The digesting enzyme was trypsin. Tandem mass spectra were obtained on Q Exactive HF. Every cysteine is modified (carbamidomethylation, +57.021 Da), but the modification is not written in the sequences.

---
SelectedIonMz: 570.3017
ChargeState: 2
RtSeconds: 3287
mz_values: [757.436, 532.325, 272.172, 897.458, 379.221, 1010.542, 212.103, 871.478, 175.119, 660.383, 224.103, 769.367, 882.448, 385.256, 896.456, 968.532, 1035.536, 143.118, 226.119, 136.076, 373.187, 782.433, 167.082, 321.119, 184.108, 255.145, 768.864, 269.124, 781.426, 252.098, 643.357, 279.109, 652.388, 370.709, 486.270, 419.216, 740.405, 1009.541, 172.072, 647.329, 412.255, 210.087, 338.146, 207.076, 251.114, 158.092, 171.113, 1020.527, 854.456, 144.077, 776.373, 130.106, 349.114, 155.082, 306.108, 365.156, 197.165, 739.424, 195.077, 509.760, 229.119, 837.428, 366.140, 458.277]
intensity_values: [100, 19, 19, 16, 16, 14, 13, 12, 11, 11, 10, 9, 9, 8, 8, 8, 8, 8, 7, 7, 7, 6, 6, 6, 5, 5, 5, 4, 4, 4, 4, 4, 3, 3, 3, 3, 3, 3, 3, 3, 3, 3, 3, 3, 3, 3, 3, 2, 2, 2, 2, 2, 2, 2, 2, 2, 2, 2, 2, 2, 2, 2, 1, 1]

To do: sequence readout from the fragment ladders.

In neutral form, the 2+ precursor at m/z 570.3017 has a mass of 1138.589 Da.

Start at 19.018 (water plus a proton) and follow the y series from the C-terminus:
y1 175.119: +156.101 = R
y2 272.172: +97.053 = P
y3 385.256: +113.084 = L/I
y4 532.325: +147.069 = F
y5 660.383: +128.058 = Q
y6 757.436: +97.053 = P
y7 871.478: +114.042 = N
y8 968.532: +97.054 = P
Interval from the last y ion to the full peptide (MH+): 171.06 = possibly G + N

b series | from N-terminus | start H+ (1.007):
b2 172.072: +171.065 = possibly G + N
b3 269.124: +97.052 = P

The steps fix {171.065}PNPQFLPR, where a mass stands for residues that they leave open. Each L may be isoleucine.

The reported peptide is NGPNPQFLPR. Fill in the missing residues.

Gap 171.065 -> NG (171.064)
The whole peptide comes to 1138.588 Da, against 1138.589 measured.

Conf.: 0.99
Fragment annotation: a2 144.077, GP internal 155.082, y1-NH3 158.092, b2 172.072, y1 175.119, PN-CO internal 184.108, PN internal 212.103, PQ internal 226.119, b3-H2O 251.114, b3-NH3 252.098, y2-NH3 255.145, b3 269.124, y2 272.172, b4-H2O 365.156, b4-NH3 366.140, y6-NH3 2+ 370.709, PQF internal 373.187, y6 2+ 379.221, y3 385.256, PQFL internal 486.270, y4 532.325, y5-NH3 643.357, y5 660.383, y6-NH3 740.405, y6 757.436, y7-NH3 854.456, y7 871.478, y8 968.532